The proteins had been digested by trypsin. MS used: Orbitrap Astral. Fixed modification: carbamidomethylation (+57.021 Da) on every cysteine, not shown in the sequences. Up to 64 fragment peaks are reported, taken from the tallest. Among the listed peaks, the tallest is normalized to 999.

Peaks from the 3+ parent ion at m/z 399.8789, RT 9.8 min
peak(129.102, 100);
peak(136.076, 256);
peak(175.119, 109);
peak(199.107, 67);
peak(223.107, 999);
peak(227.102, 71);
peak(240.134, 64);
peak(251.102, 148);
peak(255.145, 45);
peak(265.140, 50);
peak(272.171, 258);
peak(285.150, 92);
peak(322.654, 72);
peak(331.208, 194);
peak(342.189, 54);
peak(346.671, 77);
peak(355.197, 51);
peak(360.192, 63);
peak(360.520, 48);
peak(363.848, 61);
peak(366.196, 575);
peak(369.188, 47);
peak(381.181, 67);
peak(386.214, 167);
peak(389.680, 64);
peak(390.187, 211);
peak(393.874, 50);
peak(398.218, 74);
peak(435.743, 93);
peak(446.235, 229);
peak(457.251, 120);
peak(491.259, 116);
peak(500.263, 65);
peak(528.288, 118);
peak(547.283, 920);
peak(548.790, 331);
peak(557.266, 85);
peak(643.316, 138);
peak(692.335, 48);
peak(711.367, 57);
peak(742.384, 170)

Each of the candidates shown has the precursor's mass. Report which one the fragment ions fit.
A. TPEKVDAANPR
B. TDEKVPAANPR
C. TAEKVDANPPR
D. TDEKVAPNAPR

Result: A, TPEKVDAANPR. Matched ions (b and y): 11 for A, 6 for B, 3 for C and 4 for D.

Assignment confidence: high
Explained peaks: y10(3+) (366.196), y10(2+) (548.790), y2 (272.171), y7 (742.384), y3 (386.214), y6 (643.316), y4 (457.251), y5 (528.288), y9-H2O(2+) (491.259), y1 (175.119), y8(2+) (435.743), b2 (199.107), y9(2+) (500.263), internal-PEK (355.197), precursor-H2O(3+) (393.874), y3-NH3 (369.188), y2-NH3 (255.145)